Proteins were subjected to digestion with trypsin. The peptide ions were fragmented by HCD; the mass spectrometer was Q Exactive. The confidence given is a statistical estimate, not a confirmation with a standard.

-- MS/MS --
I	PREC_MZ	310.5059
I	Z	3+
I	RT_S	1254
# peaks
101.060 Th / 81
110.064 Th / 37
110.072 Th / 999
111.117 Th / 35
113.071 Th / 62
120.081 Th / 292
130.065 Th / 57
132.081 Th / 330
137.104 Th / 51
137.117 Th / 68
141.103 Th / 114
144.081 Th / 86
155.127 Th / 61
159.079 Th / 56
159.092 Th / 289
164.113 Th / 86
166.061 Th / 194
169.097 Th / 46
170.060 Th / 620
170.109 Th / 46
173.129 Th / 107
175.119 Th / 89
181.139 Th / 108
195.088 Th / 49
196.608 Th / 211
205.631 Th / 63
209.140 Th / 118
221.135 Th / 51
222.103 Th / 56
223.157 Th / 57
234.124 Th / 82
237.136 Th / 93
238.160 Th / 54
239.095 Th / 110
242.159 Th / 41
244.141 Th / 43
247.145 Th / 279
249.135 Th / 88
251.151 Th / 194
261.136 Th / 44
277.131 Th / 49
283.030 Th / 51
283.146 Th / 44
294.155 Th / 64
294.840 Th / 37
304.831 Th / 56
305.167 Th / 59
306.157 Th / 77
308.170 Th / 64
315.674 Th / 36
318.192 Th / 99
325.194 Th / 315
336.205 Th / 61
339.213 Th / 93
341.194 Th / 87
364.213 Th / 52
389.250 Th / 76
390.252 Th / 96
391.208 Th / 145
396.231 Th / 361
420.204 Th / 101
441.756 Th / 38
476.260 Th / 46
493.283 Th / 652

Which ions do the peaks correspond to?
181.139 → y(1) +R[Label:13C(6)]
238.160 → y(2) +G
325.194 → y(3) +S
396.231 → y(4) +A
493.283 → y(5) +P
247.145 → y(5)++
315.674 → y(6)++ +H
164.113 → y(1)-NH3
221.135 → y(2)-NH3
308.170 → y(3)-NH3
476.260 → y(5)-NH3
294.155 → b(5)-H2O++
304.831 → precursor-NH3+++
141.103 → internal PA-CO
159.079 → internal AS
169.097 → internal PA
223.157 → internal IH-CO
251.151 → internal IH
306.157 → internal HPA
110.072 → immonium H
159.092 → immonium W
305.167 → precursor-NH3+++ M+1

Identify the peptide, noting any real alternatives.
WIHPASGR[Label:13C(6)] (prob. 0.99)

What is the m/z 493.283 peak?
For m/z 493.283, the assignment is y(5): the last 5 residues (PASGR), charge 1+.